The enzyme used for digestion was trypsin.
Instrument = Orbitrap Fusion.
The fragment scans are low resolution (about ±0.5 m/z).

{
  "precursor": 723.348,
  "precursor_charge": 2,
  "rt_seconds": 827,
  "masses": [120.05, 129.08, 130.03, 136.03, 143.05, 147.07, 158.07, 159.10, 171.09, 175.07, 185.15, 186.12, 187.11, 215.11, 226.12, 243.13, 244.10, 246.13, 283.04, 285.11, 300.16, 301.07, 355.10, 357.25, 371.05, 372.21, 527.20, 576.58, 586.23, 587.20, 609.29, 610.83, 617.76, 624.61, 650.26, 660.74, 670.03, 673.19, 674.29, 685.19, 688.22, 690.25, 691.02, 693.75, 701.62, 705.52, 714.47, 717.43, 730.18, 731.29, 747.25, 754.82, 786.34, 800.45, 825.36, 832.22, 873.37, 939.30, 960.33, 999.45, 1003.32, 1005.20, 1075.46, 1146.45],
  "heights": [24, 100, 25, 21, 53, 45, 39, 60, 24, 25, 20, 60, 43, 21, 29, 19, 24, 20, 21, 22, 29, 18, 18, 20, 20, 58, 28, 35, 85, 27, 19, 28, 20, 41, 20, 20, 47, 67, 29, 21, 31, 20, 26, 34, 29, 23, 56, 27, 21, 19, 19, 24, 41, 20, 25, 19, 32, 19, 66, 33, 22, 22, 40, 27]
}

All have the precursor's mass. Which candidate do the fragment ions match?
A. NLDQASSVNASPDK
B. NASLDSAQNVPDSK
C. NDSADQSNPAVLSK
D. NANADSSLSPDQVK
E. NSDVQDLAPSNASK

The answer is D.

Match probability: 0.99
Marked peaks: 147.07 y1, 246.13 y2, 586.23 y5, 673.19 y6, 786.34 y7, 873.37 y8, 960.33 y9, 1075.46 y10, 1146.45 y11, 186.12 b2, 300.16 b3, 371.05 b4, 129.08 y1-H2O, 283.04 b3-NH3, 939.30 b10-H2O, 158.07 a2, 714.47 parent-H2O++, 587.20 y5 isotope, 674.29 y6 isotope